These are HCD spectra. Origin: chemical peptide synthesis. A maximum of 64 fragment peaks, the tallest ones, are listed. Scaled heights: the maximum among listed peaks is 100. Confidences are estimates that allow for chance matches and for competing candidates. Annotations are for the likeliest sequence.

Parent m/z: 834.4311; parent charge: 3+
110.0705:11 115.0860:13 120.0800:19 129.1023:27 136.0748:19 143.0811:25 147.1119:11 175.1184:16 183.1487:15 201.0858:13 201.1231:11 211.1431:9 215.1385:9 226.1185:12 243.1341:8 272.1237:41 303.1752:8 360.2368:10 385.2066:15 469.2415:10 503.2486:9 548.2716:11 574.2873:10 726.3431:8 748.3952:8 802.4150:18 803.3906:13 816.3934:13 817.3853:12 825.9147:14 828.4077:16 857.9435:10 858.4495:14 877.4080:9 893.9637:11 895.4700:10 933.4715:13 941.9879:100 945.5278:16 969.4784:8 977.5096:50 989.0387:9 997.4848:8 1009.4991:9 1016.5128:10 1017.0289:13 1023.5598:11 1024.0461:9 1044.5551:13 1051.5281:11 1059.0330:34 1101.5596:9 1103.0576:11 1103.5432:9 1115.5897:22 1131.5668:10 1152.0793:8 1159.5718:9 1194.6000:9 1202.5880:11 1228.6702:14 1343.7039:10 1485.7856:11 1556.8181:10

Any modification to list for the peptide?
No.

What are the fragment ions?
y1 +K at 147.1119, y3 +GR at 360.2368, y11 at 1044.5551, y12 +A at 1115.5897, y13 +L at 1228.6702, y14 +D at 1343.7039, y16 +AA at 1485.7856, y17 +A at 1556.8181, y19^2+ +SA at 857.9435, y21^2+ +PA at 941.9879, y22^2+ +A at 977.5096, y23^2+ +Y at 1059.0330, b2 +AA at 143.0811, b3 +E at 272.1237, b4 +L at 385.2066, b5 +Y at 548.2716, b11 at 1016.5128, y1-H2O at 129.1023, y21-NH3^2+ at 933.4715, a2 at 115.0860, internal-AE at 201.0858, internal-EL-CO at 215.1385, internal-EL at 243.1341, internal-PASAAA at 469.2415, immonium Y at 136.0748, y19^2+ M+1 at 858.4495

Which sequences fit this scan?
AAELYAPASAAAADLANSNAGAAVGRK
Estimated confidence: 99%

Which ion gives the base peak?
Peak at m/z 941.9879, assigned y21^2+: the last 21 residues (PASAAAADLANSNAGAAVGRK), charge 2+.